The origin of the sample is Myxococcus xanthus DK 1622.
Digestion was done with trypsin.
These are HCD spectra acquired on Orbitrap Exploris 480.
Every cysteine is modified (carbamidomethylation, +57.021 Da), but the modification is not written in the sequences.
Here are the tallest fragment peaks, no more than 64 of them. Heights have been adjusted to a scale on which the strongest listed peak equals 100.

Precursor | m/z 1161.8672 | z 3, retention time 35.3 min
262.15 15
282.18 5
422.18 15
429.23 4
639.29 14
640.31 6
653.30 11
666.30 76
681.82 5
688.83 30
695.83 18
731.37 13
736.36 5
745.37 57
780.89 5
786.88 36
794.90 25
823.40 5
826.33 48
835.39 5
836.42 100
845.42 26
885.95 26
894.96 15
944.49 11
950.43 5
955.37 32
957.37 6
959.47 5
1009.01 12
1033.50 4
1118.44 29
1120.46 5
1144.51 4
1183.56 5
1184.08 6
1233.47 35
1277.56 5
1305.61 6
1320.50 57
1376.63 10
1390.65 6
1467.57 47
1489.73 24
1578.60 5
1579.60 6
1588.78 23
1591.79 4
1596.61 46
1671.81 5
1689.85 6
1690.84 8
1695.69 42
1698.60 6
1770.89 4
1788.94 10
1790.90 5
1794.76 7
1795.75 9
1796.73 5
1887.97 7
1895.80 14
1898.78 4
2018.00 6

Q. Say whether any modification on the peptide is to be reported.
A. No modification to report.

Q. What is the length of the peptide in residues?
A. Residue count: 31.

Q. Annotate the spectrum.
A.
y2 262.15
y3 422.18
TVVE internal 429.23
b13 2+ 653.30
y5 666.30
b14 2+ 688.83
b15-H2O 2+ 736.36
b15 2+ 745.37
b16 2+ 794.90
y6 826.33
b17-H2O 2+ 836.42
b17 2+ 845.42
b18-H2O 2+ 885.95
b18 2+ 894.96
b19 2+ 944.49
y7 955.37
b20 2+ 1009.01
y8 1118.44
b23 2+ 1183.56
y9 1233.47
b13 1305.61
y10 1320.50
b14 1376.63
y11 1467.57
b15 1489.73
y12-H2O 1578.60
y12-H2O isotope 1579.60
b16 1588.78
y12 1596.61
b17-H2O 1671.81
b17 1689.85
b17 isotope 1690.84
y13 1695.69
b18-H2O 1770.89
y14 1794.76
y14 isotope 1795.75
b19 1887.97
y15 1895.80

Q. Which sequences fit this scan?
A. VPIENSPTHGSADALVTVVEFSDYECPFCSR [very strong, 99%]

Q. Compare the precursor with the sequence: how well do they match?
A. +1.1 ppm, based on a calculated m/z of 1161.8659.

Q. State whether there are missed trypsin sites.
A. No site was missed.

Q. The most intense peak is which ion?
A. At m/z 836.42: b17-H2O 2+, corresponding to the first 17 residues (VPIENSPTHGSADALVT), charge 2+ after loss of water.

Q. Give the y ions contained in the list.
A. y2, y3, y5, y6, y7, y8, y9, y10, y11, y12, y13, y14 and y15.